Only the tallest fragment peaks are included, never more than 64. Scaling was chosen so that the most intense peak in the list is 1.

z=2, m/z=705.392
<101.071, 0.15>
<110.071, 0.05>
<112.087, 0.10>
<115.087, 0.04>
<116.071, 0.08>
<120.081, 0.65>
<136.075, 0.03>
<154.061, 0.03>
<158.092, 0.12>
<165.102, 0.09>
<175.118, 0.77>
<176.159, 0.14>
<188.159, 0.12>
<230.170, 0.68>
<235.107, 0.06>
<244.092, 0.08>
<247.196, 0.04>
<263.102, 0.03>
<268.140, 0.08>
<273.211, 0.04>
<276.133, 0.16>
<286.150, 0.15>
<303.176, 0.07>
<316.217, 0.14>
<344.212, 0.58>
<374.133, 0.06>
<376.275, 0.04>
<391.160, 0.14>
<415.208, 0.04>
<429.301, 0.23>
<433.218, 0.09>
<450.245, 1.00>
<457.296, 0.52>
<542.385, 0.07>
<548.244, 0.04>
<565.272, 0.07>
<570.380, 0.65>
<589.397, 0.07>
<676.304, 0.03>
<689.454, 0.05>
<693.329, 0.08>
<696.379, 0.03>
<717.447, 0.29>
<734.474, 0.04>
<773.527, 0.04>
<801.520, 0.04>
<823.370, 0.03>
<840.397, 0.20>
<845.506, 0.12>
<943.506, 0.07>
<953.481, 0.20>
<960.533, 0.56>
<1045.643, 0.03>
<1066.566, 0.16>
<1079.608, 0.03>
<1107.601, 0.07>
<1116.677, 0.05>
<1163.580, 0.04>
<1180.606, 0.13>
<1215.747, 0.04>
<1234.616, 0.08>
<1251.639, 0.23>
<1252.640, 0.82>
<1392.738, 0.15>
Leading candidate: (tmt)-NLLFQDFQR [high]
Modified residues: a TMT 6/10/11-plex tag on the N-terminus; Molecular formula: C62[13C]4H101N16[15N]O17; Calculated mass: 1408.7666 Da; Cleavages seen: 8 of 8; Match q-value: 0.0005; Protein match: Myosin motor domain-containing protein (NEMVEDRAFT_v1g60683, A7RUF8); Residues: 167-175; Neutral mass: 1408.769 Da
Interpreted peaks: 101.071 imm Q | 112.087 imm R-NH3 | 120.081 imm F | 158.092 y1-NH3 | 175.118 y1 | 230.170 whole tag | 235.107 internal DF-CO | 244.092 internal QD | 263.102 internal DF | 276.133 internal FQ | 286.150 y2-NH3 | 303.176 y2 | 316.217 a1 | 344.212 b1 | 391.160 internal FQD | 429.301 a2 | 433.218 y3-NH3 | 450.245 y3 | 457.296 b2 | 542.385 a3 | 548.244 y4-NH3 | 565.272 y4 | 570.380 b3 | 676.304 y5-NH3 | 689.454 a4 | 693.329 y5 | 696.379 prec-H2O^2 | 717.447 b4 | 823.370 y6-NH3 | 840.397 y6 | 845.506 b5 | 943.506 b6-NH3 | 953.481 y7 | 960.533 b6 | 1066.566 y8 | 1079.608 a7 | 1107.601 b7

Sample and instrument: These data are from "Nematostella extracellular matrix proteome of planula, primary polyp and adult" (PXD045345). The sample was taken from Nematostella vectensis. The sample: material: decellularized mesoglea (extracellular matrix). Enzymatic digestion was performed using trypsin. Note that the instrument was Q Exactive.